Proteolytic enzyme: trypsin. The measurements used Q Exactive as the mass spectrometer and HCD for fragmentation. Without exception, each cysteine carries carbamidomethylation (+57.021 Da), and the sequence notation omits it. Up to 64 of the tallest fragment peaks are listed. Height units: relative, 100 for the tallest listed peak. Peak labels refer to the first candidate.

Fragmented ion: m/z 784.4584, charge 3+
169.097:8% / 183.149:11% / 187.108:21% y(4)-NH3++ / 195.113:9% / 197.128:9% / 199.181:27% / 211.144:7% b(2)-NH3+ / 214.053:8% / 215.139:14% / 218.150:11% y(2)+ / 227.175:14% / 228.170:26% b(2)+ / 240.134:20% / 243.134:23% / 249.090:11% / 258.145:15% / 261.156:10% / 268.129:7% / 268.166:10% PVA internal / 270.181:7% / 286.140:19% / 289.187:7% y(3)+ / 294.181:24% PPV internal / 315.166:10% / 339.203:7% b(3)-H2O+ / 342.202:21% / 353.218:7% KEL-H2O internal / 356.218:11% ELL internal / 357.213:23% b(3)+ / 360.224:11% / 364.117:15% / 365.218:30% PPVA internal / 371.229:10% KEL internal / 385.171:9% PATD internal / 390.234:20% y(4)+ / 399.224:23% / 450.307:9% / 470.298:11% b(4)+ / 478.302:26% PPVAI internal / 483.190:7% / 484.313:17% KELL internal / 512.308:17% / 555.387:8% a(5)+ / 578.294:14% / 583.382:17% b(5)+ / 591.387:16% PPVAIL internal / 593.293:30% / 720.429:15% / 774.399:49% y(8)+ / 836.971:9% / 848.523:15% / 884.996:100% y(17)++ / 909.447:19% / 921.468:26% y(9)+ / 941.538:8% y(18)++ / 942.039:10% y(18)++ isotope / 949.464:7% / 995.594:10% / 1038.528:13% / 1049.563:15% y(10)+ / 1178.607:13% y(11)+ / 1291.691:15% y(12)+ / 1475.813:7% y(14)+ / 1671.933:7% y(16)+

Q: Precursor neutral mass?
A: Applying (m/z − 1.00728) × 3 yields 2350.353 Da.

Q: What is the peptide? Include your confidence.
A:
1. VKELLPPVAILEKFPATDTAAK | secure, 99%

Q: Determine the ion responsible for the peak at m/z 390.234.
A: m/z 390.234 corresponds to y(4)+, i.e. the last 4 residues (TAAK), charge 1+.

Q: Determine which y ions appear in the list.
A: y2, y3, y4, y8, y9, y10, y11, y12, y14, y16, y17 and y18.